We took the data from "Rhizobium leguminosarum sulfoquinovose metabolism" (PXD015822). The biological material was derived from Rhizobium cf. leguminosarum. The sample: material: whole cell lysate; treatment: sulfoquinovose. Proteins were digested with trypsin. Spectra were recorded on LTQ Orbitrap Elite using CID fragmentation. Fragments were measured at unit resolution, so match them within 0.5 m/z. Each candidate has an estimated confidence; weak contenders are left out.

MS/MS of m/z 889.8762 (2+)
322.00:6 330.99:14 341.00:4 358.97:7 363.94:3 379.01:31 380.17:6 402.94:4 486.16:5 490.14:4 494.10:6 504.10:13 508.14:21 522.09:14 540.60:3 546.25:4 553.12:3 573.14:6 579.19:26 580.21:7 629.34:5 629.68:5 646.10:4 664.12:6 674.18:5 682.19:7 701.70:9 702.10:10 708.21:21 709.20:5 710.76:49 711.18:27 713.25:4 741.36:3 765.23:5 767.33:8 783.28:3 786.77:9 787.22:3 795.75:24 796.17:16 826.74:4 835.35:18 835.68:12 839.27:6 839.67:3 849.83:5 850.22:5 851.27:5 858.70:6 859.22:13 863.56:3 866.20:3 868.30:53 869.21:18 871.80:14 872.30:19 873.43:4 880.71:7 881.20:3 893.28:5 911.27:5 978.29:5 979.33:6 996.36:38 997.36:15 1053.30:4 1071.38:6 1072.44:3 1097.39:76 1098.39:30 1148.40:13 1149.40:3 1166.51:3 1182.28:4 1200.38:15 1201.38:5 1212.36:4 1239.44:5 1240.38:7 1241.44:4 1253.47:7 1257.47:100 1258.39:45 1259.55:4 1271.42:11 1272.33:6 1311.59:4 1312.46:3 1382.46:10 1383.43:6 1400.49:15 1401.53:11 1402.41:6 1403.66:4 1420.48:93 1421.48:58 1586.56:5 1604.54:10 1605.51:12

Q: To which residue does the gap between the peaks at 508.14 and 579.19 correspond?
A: The two peaks differ by 71.05; this matches alanine (A), residue mass 71.04.

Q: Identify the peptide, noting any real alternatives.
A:
  TSGIYC(cam)TQC(cam)EAEGFR - very high, 99%

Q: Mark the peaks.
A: 322.00 (y2), 379.01 (y3), 380.17 (y3 isotope), 494.10 (a5), 504.10 (b5-18), 508.14 (y4), 522.09 (b5), 579.19 (y5), 580.21 (y5 isotope), 664.12 (b6-18), 682.19 (b6), 701.70 (y11-18^2), 708.21 (y6), 709.20 (y6 isotope), 710.76 (y11^2), 765.23 (b7-18), 767.33 (y12^2), 783.28 (b7), 786.77 (y13-18^2), 795.75 (y13^2), 839.27 (y14^2), 850.22 (y7-18), 868.30 (y7), 869.21 (y7 isotope), 893.28 (b8-18), 911.27 (b8), 978.29 (y8-18), 979.33 (y8-17), 996.36 (y8), 997.36 (y8 isotope), 1053.30 (b9-18), 1071.38 (b9), 1072.44 (b9 isotope), 1097.39 (y9), 1098.39 (y9 isotope), 1200.38 (b10), 1201.38 (b10 isotope), 1239.44 (y10-18), 1240.38 (y10-17), 1241.44 (y10-17 isotope), 1253.47 (b11-18), 1257.47 (y10), 1258.39 (y10 isotope), 1271.42 (b11), 1272.33 (b11 isotope), 1382.46 (b12-18), 1400.49 (b12), 1401.53 (b12 isotope), 1420.48 (y11), 1421.48 (y11 isotope), 1586.56 (b14-18), 1604.54 (b14), 1605.51 (b14 isotope)

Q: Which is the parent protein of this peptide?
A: Aminopeptidase N (pepN, A0A179BZZ6, Rhizobium leguminosarum), residues 119 to 133 (other genes whose proteins hold it: 1).